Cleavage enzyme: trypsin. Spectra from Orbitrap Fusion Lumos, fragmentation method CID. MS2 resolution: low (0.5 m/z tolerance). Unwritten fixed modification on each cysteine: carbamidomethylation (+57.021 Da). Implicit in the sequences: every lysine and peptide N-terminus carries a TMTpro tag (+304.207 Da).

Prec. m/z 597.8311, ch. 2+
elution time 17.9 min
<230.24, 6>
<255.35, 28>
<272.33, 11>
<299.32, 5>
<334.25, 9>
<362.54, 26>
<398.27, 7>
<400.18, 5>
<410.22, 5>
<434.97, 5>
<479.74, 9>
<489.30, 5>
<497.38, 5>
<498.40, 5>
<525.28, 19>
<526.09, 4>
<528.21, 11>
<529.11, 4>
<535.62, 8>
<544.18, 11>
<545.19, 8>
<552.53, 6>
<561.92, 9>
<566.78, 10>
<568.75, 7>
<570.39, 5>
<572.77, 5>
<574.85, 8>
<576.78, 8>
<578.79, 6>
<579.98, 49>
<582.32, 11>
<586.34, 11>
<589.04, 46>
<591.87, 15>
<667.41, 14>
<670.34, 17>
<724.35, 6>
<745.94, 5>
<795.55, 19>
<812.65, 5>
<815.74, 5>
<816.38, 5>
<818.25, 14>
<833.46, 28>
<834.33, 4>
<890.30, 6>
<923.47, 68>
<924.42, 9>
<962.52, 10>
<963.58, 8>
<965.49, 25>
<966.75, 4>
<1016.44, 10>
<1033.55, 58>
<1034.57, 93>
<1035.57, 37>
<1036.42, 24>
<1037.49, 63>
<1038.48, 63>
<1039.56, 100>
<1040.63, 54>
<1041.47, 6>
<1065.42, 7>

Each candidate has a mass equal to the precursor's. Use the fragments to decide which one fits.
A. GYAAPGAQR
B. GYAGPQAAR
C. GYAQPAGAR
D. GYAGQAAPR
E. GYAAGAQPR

E
For the b and y ions, the match counts are 6 for A, 4 for B, 5 for C, 6 for D and 11 for E.

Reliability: confident
Peaks accounted for:
272.33  y2 +PR
400.18  y3 +Q
528.21  y5 +GA
670.34  y7 +AA
833.46  y8 +Y
525.28  b2 +GY
667.41  b4 +AA
724.35  b5 +G
795.55  b6 +A
923.47  b7 +Q
582.32  y6-NH3
816.38  y8-NH3
334.25  a1
497.38  a2
589.04  parent-H2O++
526.09  b2 13C
529.11  y5 13C
834.33  y8 13C
924.42  b7 13C